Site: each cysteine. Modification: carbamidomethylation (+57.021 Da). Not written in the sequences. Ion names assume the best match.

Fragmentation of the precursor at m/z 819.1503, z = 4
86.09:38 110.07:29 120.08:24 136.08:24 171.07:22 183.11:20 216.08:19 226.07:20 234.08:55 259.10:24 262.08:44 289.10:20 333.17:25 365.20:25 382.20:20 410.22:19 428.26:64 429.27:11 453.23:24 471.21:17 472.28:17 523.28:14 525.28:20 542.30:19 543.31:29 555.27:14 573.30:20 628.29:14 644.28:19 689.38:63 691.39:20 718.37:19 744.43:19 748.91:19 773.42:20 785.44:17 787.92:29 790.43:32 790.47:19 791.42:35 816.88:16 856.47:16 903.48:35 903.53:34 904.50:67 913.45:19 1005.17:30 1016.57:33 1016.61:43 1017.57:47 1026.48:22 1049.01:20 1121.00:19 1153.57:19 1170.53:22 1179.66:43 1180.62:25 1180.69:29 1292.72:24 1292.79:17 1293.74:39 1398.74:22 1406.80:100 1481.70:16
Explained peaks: 86.09 [imm L/I], 110.07 [imm H], 120.08 [imm F], 136.08 [imm Y], 262.08 [b2], 428.26 [y4], 525.28 [y5-NH3], 542.30 [y5], 689.38 [y6], 790.43 [y7], 1016.57 [y9], 1121.00 [b20-NH3²⁺], 1179.66 [y10], 1292.72 [y11], 1406.80 [y12]
Proposed peptide: CTASEETDHSDLLGTLHNLYLITFNPVGR (prob. 90%)
Molecular formula: C142H221N39O48S | Monoisotopic mass: 3272.5772 Da | Mass error: -1.6 ppm | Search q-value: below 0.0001 | Protein match: Protein virilizer homolog (VIRMA, Q69YN4) | Position in protein: 781-809 | Species: Homo sapiens | Order not shown by the fragments: C1-T2, A3-H17, P26-R29

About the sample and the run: Sample species: Homo sapiens. The sample: material: induced pluripotent stem cells; strain: 32R1-P32. Proteins were proteolysed with trypsin. The experiment used TripleTOF 5600 as its mass spectrometer.